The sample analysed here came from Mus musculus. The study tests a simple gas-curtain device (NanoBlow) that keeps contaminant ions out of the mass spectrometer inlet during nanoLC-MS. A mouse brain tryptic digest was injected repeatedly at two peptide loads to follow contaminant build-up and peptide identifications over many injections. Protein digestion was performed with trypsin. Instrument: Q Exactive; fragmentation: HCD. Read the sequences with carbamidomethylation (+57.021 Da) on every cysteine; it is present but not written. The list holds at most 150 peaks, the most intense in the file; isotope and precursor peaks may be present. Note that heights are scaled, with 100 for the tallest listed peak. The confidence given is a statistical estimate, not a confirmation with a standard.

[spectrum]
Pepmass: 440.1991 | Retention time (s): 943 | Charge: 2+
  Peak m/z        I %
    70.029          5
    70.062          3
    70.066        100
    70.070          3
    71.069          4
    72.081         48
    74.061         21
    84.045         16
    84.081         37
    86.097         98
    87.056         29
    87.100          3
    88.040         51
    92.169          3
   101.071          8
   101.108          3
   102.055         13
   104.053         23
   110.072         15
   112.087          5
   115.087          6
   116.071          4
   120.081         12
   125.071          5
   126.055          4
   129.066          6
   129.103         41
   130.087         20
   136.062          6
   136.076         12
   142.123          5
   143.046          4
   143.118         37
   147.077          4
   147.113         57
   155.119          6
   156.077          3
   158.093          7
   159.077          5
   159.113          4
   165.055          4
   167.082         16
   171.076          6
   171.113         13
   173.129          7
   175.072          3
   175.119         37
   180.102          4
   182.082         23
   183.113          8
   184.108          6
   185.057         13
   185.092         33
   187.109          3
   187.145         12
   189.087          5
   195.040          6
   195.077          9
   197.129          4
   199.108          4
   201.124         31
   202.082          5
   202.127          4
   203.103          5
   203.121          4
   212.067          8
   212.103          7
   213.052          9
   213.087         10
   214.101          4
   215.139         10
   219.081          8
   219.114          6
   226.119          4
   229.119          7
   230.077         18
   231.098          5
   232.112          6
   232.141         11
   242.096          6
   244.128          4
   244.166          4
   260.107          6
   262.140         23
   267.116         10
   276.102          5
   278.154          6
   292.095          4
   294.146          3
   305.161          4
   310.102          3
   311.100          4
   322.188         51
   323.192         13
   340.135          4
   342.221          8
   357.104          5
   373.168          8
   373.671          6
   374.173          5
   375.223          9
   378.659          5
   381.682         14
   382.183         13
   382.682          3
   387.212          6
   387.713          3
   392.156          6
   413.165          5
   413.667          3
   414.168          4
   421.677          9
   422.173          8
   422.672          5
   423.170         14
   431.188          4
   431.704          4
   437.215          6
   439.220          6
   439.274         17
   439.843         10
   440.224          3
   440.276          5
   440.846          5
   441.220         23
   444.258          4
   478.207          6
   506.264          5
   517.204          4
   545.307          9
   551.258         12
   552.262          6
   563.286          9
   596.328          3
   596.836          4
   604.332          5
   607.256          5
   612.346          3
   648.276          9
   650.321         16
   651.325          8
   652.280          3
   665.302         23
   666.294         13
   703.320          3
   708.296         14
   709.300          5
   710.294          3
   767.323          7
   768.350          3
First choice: DNSGMIDK
Certainty: 0.99
Modifications: none
Formula: C34H58N10O15S
Monoisotopic mass: 878.3804 Da
Precursor error: +3.7 ppm
Matched intensity: 29%
Bonds covered: 6 of 7
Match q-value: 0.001
Protein: Programmed cell death protein 6 (Pdcd6, P12815)
Taxon: Mus musculus
Measured neutral mass: 878.384 Da
Stretches of unproven order: D1-N2
Marked peaks: 147.11 = y1 +K | 262.14 = y2 +D | 375.22 = y3 +I | 506.26 = y4 +M | 563.29 = y5 +G | 650.32 = y6 +S | 230.08 = b2 +DN | 129.10 = y1-H2O | 130.09 = y1-NH3 | 244.13 = y2-H2O | 212.07 = b2-H2O | 213.05 = b2-NH3 | 357.10 = b4-NH3 | 88.04 = a1 | 202.08 = a2 | 431.19 = parent-H2O²⁺ | 276.10 = internal-SGM | 84.08 = imm. K-NH3 | 86.10 = imm. L/I | 87.06 = imm. N | 101.11 = imm. K | 104.05 = imm. M | 87.10 = imm. L/I iso1 | 651.33 = y6 iso1